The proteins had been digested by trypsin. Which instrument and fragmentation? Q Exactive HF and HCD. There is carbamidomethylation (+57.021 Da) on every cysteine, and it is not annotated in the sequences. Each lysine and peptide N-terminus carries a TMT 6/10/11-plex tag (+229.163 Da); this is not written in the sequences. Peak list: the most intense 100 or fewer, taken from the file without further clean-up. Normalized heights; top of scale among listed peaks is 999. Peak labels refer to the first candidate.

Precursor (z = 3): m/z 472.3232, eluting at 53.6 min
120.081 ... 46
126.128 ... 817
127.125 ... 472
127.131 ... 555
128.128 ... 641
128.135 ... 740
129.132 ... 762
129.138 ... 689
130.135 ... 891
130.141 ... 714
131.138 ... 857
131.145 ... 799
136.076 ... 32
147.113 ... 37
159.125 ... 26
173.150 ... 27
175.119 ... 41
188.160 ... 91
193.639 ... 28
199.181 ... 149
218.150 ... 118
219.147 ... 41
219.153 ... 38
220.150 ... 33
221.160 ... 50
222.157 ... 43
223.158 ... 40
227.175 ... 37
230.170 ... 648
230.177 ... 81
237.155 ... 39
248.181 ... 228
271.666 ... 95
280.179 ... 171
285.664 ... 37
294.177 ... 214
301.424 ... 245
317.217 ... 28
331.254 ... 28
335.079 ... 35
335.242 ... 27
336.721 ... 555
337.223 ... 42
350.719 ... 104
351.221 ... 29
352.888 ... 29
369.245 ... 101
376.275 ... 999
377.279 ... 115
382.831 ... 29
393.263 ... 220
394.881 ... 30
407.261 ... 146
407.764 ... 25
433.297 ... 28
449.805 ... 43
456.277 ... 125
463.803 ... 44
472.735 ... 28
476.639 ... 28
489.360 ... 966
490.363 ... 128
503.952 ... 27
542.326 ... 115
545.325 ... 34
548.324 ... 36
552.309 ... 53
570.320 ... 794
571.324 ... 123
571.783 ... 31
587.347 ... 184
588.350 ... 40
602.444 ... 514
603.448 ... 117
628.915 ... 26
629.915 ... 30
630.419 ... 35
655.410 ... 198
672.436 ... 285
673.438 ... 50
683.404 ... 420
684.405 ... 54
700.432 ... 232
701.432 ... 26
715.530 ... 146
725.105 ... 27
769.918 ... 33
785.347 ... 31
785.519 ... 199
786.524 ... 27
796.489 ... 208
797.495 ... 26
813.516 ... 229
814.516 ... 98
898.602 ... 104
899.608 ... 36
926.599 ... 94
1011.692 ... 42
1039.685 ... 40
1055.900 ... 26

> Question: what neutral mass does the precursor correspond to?
1413.948 Da, obtained as 3 × (m/z − 1.00728).

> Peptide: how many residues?
It has 8 residues.

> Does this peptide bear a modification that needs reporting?
No, nothing to report.

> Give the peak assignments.
y1 +K 376.275
y2 +L 489.360
y3 +L 602.444
y4 +L 715.530
b1(2+) +R 193.639
b2(2+) +S 237.155
b3 +N 587.347
b3(2+) 294.177
b4 +L 700.432
b4(2+) 350.719
b5 +L 813.516
b5(2+) 407.261
b6 +L 926.599
b6(2+) 463.803
b7 +L 1039.685
b2-NH3 456.277
b3-NH3 570.320
b3-NH3(2+) 285.664
b4-NH3 683.404
b5-NH3 796.489
a4 672.436
a5 785.519
a6 898.602
a7 1011.692
int(LL-CO) 199.181
int(LL) 227.175
whole tag 230.170
tag reporter 126.128
tag reporter 127.125
tag reporter 127.131
tag reporter 128.128
tag reporter 128.135
tag reporter 129.132
tag reporter 129.138
tag reporter 130.135
tag reporter 130.141
tag reporter 131.138
tag reporter 131.145
b4(2+) M+1 351.221
y1 M+1 377.279
b5(2+) M+1 407.764
y2 M+1 490.363
b3-NH3 M+1 571.324
b3 M+1 588.350
y3 M+1 603.448
a4 M+1 673.438
b4-NH3 M+1 684.405
b4 M+1 701.432
a5 M+1 786.524
b5-NH3 M+1 797.495
b5 M+1 814.516
a6 M+1 899.608

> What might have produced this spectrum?
RSNLLLLK - 99%

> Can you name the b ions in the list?
b1, b2, b3, b4, b5, b6 and b7.